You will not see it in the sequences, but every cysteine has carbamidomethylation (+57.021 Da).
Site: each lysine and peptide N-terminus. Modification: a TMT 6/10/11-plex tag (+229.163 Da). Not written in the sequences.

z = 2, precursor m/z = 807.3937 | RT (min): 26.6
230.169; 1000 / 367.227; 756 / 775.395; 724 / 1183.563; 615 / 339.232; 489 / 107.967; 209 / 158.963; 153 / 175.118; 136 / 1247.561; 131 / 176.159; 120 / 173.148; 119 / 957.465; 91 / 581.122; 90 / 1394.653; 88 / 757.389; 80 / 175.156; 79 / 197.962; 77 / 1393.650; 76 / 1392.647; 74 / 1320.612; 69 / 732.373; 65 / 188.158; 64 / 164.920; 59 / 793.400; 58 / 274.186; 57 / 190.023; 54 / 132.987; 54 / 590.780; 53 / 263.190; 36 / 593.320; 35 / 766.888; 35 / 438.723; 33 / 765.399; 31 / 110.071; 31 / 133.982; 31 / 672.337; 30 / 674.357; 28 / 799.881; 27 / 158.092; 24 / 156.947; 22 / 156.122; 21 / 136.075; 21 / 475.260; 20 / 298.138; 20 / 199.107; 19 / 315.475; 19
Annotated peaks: 175.118 -> y1 +R; 274.186 -> y2 +V; 475.260 -> y4 +NS; 674.357 -> y6 +AQ; 1247.561 -> y11; 367.227 -> b1 +H; 593.320 -> b3 +PE; 793.400 -> b5 +AE; 158.092 -> y1-NH3; 757.389 -> y7-CH4SO; 957.465 -> y9-CH4SO; 1183.563 -> y11-CH4SO; 775.395 -> b5-H2O; 339.232 -> a1; 765.399 -> a5; 298.138 -> internal PEA; 110.071 -> imm. H; 230.169 -> whole tag
Candidates, best first:
* HPEAEM[+15.9949]AQNSVR | high
Mods: oxidation on M6
Elemental formula: C63[13C]4H109N20[15N]O23S
Precursor mass error: -6.3 ppm
Explained intensity: 71%
Protein: Junction plakoglobin (Jup, Q02257)
Location: 466-477
Organism: Mus musculus
Neutral mass: 1612.773 Da

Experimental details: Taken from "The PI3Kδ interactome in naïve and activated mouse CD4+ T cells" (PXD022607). Organism: Mus musculus. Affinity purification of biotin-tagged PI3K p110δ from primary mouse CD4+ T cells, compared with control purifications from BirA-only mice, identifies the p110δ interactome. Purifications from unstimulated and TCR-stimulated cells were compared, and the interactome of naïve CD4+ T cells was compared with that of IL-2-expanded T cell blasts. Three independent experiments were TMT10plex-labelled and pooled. The sample: material: CD4+ T cell blasts; extract: streptavidin affinity purification; mixed: p110δ-AviTag vs control pull-down, unstimulated vs TCR-stimulated. The digest was prepared with trypsin. Acquisition details: instrument Q Exactive Plus, fragmentation HCD.